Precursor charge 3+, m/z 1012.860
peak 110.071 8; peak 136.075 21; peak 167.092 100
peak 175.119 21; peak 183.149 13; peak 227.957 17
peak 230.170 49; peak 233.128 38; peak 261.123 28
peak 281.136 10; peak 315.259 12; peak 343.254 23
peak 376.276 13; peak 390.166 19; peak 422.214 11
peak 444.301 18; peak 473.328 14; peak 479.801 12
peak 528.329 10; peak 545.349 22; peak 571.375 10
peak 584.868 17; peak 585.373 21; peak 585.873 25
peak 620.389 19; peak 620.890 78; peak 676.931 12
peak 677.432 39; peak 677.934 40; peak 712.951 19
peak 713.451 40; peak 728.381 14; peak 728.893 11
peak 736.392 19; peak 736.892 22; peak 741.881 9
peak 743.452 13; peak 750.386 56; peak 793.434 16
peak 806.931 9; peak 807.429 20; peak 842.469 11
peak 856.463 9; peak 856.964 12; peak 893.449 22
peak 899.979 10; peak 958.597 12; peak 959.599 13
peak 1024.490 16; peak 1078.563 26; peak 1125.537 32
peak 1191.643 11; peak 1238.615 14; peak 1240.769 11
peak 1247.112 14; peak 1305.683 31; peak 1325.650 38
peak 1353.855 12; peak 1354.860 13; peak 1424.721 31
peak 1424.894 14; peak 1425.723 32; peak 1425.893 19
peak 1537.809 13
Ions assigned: 175.119 is y1 +R, 893.449 is y8, 1024.490 is y9 +M, 1125.537 is y10 +T, 1238.615 is y11 +L, 1325.650 is y12 +S, 1424.721 is y13 +V, 1537.809 is y14 +L, 343.254 is b1 +(tmt)-L, 444.301 is b2 +T, 545.349 is b3 +T, 743.452 is b5 +PT, 1078.563 is b8 +YGD, 1191.643 is b9 +L, 1305.683 is b10 +N, 750.386 is b11^2 +H(cam), 806.931 is b12^2 +L, 856.463 is b13^2 +V, 899.979 is b14^2 +S, 315.259 is a1, 422.214 is int(LNH(cam)), 110.071 is imm. H, 136.075 is imm. Y, 230.170 is cleaved tag, 856.964 is b13^2 13C, 1425.723 is y13 13C
Proposed peptide: (tmt)-LTTPTYGDLNH(cam)LVSLTMSGVTTC(cam)LR
Match probability: 90%
Modifications: a TMT 6/10/11-plex tag on the N-terminus, carbamidomethylation on H11 and carbamidomethylation on C23 | Formula: C128[13C]4H219N34[15N]O42S2 | Calculated mass: 3035.5623 Da | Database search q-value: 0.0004 | Observed mass: 3035.558 Da | Residues the ladder does not order: P4-T5, Y6-D8, S18-L24

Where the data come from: The sample derives from Drosophila melanogaster. The proteins underwent trypsin digestion. Acquisition: HCD on Orbitrap Fusion.